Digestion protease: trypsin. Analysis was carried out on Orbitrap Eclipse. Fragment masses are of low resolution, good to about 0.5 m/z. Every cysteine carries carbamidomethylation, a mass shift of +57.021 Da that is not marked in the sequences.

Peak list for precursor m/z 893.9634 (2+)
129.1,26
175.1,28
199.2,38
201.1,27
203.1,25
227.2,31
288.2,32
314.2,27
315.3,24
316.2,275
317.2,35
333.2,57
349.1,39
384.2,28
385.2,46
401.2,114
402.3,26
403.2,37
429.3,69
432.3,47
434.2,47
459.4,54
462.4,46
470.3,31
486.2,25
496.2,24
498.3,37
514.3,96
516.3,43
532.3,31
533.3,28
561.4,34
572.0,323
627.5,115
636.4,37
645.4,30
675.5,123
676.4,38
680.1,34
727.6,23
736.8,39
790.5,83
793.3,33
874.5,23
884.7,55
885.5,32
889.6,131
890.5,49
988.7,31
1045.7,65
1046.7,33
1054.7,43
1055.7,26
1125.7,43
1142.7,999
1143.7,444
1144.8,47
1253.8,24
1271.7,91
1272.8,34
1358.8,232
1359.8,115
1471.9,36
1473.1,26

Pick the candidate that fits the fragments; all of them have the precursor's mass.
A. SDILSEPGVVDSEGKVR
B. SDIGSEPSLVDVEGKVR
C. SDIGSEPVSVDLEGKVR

A, that is, SDILSEPGVVDSEGKVR.

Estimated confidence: 99%
Explained peaks: 203.1 -> b2+, 288.2 -> a3+, 316.2 -> b3+, 385.2 -> y3-NH3+, 401.2 -> a4+, 429.3 -> b4+, 459.4 -> y4+, 498.3 -> b5-H2O+, 514.3 -> y10-H2O++, 516.3 -> b5+, 572.0 -> y11++, 627.5 -> b6-H2O+ or y12-H2O++, 636.4 -> y12++, 645.4 -> b6+, 675.5 -> y6+, 676.4 -> y6+ M+1, 680.1 -> y13++, 790.5 -> y7+, 889.6 -> y8+, 890.5 -> y8+ M+1, 988.7 -> y9+, 1045.7 -> y10+, 1046.7 -> y10+ M+1, 1125.7 -> y11-NH3+, 1142.7 -> y11+, 1143.7 -> y11+ M+1, 1253.8 -> y12-H2O+, 1271.7 -> y12+, 1272.8 -> y12+ M+1, 1358.8 -> y13+, 1359.8 -> y13+ M+1, 1471.9 -> y14+, 1473.1 -> y14+ M+1